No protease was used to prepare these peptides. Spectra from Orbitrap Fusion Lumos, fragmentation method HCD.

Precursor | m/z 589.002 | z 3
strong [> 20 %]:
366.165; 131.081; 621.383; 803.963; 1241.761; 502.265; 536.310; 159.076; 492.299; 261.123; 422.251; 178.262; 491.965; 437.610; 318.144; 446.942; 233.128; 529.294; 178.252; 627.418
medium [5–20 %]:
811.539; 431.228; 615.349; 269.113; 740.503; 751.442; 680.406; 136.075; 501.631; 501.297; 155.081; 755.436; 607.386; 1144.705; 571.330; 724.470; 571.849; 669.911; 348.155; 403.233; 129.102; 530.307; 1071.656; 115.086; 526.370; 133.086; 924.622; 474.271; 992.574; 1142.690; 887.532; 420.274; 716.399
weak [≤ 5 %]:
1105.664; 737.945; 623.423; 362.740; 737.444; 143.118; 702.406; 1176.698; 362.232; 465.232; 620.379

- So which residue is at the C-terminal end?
  The residue is serine (S).

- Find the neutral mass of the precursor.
  (m/z − 1.00728) × 3 = 1763.984 Da.

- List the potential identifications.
  SAPGYLAITKKVAVPYS
Certainty: 99%

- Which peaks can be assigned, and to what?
  - a2, 131.08
- immonium Y, 136.08
- b2, 159.08
- y2, 269.11
- internal PGY, 318.14
- y3-H2O, 348.16
- y3, 366.17
- internal PGYL, 431.23
- y4, 465.23
- internal PGYLA, 502.27
- y15(3+), 536.31
- internal PGYLAI, 615.35
- y14(2+), 755.44
- y15(2+), 803.96
- y9, 992.57
- y10, 1105.66
- y11, 1176.70